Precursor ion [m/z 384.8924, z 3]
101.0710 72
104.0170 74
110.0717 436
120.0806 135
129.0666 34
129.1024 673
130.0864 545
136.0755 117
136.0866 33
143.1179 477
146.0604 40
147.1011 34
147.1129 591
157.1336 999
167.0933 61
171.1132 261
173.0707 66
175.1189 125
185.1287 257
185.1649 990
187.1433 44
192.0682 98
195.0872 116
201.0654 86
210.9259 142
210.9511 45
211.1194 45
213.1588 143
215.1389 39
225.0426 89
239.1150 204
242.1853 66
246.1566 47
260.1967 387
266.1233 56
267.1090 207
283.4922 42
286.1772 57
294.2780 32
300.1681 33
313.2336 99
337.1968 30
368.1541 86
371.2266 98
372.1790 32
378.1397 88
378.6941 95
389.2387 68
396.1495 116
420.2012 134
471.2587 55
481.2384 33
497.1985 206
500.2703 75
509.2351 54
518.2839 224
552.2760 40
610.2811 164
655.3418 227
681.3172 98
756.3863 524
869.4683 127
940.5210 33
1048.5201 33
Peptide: IVALTHEELK, secure
Mass error: +0.3 ppm; Explained intensity: 79%; Cleavages seen: 8 of 9; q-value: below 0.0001; Source protein: Methionine aminopeptidase 1 (map, P19994); Stretches of unproven order: I1-V2
Peak labels:
101.0710 72 n/a
104.0170 74 n/a
110.0717 436 imm(H)
120.0806 135 n/a
129.0666 34 n/a
129.1024 673 y_1-H2O
130.0864 545 y_1-NH3
136.0755 117 n/a
136.0866 33 n/a
143.1179 477 internal-VA-CO
146.0604 40 n/a
147.1011 34 n/a
147.1129 591 y_1
157.1336 999 internal-AL-CO
167.0933 61 n/a
171.1132 261 internal-VA
173.0707 66 n/a
175.1189 125 n/a
185.1287 257 internal-AL
185.1649 990 a_2
187.1433 44 internal-LT-CO
192.0682 98 n/a
195.0872 116 n/a
201.0654 86 n/a
210.9259 142 n/a
210.9511 45 n/a
211.1194 45 internal-TH-CO
213.1588 143 b_2
215.1389 39 internal-LT
225.0426 89 n/a
239.1150 204 internal-TH
242.1853 66 y_2-H2O
246.1566 47 n/a
260.1967 387 y_2
266.1233 56 n/a
267.1090 207 internal-HE
283.4922 42 n/a
286.1772 57 internal-ALT
294.2780 32 n/a
300.1681 33 n/a
313.2336 99 n/a
337.1968 30 n/a
368.1541 86 internal-THE
371.2266 98 y_3-H2O
372.1790 32 internal-EEL
378.1397 88 internal-HEE-H2O
378.6941 95 y_6²⁺
389.2387 68 y_3
396.1495 116 internal-HEE
420.2012 134 n/a
471.2587 55 n/a
481.2384 33 internal-LTHE
497.1985 206 internal-THEE
500.2703 75 y_4-H2O
509.2351 54 internal-HEEL
518.2839 224 y_4
552.2760 40 n/a
610.2811 164 n/a
655.3418 227 y_5
681.3172 98 n/a
756.3863 524 y_6
869.4683 127 y_7
940.5210 33 y_8
1048.5201 33 n/a

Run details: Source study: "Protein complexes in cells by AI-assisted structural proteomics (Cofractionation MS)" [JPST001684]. Sample: Bacillus subtilis subsp. subtilis str. 168. Sample conditions: strain: 168. enzyme=trypsin. Acquired on Q Exactive.